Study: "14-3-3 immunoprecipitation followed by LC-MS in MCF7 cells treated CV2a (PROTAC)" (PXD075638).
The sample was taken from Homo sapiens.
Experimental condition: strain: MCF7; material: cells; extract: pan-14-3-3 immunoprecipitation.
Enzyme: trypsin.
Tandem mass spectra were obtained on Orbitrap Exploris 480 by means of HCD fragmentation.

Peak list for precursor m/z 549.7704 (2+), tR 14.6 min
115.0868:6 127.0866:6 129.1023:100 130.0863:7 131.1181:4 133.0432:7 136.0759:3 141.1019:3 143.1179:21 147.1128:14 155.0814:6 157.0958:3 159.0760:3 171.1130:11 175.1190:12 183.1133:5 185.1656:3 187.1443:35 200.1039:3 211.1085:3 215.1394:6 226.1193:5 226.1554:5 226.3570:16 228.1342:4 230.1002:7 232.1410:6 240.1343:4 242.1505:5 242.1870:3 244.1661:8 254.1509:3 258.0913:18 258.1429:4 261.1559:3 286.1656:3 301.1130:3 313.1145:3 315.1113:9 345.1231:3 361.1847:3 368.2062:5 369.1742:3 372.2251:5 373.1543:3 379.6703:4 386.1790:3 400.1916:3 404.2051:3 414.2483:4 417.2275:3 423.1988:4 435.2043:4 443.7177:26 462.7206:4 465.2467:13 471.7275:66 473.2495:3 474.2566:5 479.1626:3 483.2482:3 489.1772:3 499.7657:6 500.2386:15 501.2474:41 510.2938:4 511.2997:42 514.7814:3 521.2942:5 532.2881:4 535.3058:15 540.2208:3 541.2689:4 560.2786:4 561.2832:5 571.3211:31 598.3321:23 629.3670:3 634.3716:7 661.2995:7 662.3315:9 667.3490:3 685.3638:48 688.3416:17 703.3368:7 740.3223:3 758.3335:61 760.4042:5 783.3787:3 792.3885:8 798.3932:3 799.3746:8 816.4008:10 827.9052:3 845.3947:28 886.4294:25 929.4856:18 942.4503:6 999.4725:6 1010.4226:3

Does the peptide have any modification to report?
Yes: carbamidomethylation on C4.

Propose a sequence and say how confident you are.
VGPC[Carbamidomethyl]SSPPAAR
Confidence: 0.99

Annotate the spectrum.
a2 = 129.1023; immonium C(cam) = 133.0432; b2 = 157.0958; y1 = 175.1190; a3 = 226.1554; int. PAA = 240.1343; b3 = 254.1509; int. GPC[Carbamidomethyl] = 315.1113; int. PC[Carbamidomethyl]S = 345.1231; y4 = 414.2483; y8(2+) = 423.1988; y9-H2O(2+) = 462.7206; y9(2+) = 471.7275; y10(2+) = 500.2386; y5 = 511.2997; y6 = 598.3321; y7-H2O = 667.3490; y7 = 685.3638; y8 = 845.3947; y9 = 942.4503; y10 = 999.4725

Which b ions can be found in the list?
b2 and b3.

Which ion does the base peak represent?
m/z 129.1023, ion a2, the first 2 residues (VG), charge 1+, minus CO.

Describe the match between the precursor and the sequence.
That is an error of -2.3 ppm, since the calculated m/z is 549.7717.

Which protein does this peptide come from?
Disks large homolog 5 (DLG5, Q8TDM6), residues 1204 to 1214.